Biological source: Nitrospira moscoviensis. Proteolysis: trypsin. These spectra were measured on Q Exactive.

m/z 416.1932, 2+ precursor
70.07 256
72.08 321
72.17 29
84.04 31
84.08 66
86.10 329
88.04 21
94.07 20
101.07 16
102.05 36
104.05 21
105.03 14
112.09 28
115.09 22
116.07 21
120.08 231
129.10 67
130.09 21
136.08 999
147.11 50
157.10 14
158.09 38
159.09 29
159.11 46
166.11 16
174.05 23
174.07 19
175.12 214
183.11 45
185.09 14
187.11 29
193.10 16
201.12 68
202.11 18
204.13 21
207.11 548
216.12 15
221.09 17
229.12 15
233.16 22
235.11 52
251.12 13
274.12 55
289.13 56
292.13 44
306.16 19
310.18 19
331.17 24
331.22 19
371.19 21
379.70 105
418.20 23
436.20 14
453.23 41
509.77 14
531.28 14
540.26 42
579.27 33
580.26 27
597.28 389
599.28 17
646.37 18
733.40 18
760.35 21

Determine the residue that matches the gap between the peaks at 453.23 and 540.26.
It works out to 87.03, which fits serine (S) (residue mass 87.03).

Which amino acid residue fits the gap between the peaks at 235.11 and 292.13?
That is a gap of 57.02, so it matches glycine (G) (residue mass 57.02).

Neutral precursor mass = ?
Applying (m/z − 1.00728) × 2 yields 830.372 Da.

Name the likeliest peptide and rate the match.
AYGSFMR - 99%

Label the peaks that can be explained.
{"imm(M)": 104.05, "imm(R-NH3)": 112.09, "imm(F)": 120.08, "imm(Y)": 136.08, "y1-NH3": 158.09, "y1": 175.12, "int. YG-CO": 193.10, "a2": 207.11, "int. YG": 221.09, "b2": 235.11, "b3-H2O": 274.12, "y2-NH3": 289.13, "b3": 292.13, "y2": 306.16, "y3-NH3": 436.20, "y3": 453.23, "y4": 540.26, "y5-H2O": 579.27, "y5-NH3": 580.26, "y5": 597.28, "y6": 760.35}

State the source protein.
Heat shock protein, Hsp20 family (NITMOv2_3932, A0A0K2GI74), residues 109 to 115.

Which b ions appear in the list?
b2 and b3.

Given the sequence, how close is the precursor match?
Calculated m/z: 416.1945; error: -3.2 ppm.

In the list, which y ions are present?
y1, y2, y3, y4, y5 and y6.